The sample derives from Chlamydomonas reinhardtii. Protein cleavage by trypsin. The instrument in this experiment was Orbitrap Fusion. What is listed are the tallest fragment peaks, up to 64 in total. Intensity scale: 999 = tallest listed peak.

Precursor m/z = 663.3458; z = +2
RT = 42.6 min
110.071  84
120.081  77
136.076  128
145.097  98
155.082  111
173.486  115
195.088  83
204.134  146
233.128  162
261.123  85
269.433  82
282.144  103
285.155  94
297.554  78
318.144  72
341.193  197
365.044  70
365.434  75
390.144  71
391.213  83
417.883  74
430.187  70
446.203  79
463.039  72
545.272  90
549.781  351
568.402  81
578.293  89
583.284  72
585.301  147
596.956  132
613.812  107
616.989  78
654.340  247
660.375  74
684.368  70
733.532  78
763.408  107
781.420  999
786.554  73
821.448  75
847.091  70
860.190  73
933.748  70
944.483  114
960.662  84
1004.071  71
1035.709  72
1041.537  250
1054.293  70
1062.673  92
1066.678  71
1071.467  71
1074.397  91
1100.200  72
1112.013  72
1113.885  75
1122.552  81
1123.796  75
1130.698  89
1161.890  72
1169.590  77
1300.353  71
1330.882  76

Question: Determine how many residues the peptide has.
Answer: Its length is 13 residues.

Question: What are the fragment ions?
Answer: 204.134 is y2 +GK; 341.193 is y3 +H; 684.368 is y6 +TEI; 781.420 is y7 +P; 391.213 is y7++; 944.483 is y8 +Y; 1041.537 is y9 +P; 549.781 is y10++ +G; 1169.590 is y11 +A; 585.301 is y11++; 613.812 is y12++ +G; 285.155 is b4; 545.272 is b6 +PY; 1122.552 is b11; 763.408 is y7-H2O; 654.340 is parent-H2O++; 155.082 is GP internal; 195.088 is HG internal; 233.128 is PY-CO internal; 261.123 is PY internal; 318.144 is GPY internal; 578.293 is PTEIH internal; 110.071 is Imm-H; 136.076 is Imm-Y

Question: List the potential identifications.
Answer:
1) VGAGPYPTEIHGK: 0.99

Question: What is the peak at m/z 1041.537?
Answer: m/z 1041.537 is identified as y9, representing the last 9 residues (PYPTEIHGK), charge 1+.

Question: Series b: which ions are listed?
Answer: b4, b6 and b11.